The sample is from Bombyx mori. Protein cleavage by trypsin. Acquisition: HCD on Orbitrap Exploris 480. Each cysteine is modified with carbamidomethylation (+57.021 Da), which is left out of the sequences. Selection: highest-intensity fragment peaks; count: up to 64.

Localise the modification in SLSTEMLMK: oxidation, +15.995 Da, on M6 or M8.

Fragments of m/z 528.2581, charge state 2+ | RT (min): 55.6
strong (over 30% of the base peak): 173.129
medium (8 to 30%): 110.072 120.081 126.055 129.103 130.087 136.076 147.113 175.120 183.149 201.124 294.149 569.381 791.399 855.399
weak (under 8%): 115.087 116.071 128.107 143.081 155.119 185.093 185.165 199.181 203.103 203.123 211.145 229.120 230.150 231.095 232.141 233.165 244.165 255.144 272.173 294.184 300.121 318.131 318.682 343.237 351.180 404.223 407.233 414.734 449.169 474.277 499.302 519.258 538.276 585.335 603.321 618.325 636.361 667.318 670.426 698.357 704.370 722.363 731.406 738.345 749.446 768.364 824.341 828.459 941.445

The site is M8, and the peptide is written SLSTEMLM(ox)K. The evidence from y2 at 294.149 and y3 at 407.233 fits M8 and not M6.

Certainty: 99%
Fragment annotation: y1-H2O 129.10 | y1-NH3 130.09 | y1 147.11 | a2 173.13 | b2 201.12 | y2-CH4SO 230.15 | y2 294.15 | int. STE-H2O 300.12 | int. STE 318.13 | y3-CH4SO 343.24 | y3 407.23 | int. STEM 449.17 | y4-CH4SO 474.28 | parent-H2O^2+ 519.26 | y4 538.28 | y5-CH4SO 603.32 | y5 667.32 | y6-CH4SO 704.37 | y6 768.36 | y7-CH4SO 791.40 | y7 855.40
Further peaks fit a co-eluting peptide: AAAHVTGGGLLHNLPR/3 at m/z 528.63, with b2 143.08 | y1 175.12 | y2 272.17 | b4 351.18 | y4 499.30 | y5 636.36 | b9 722.36 | y6 749.45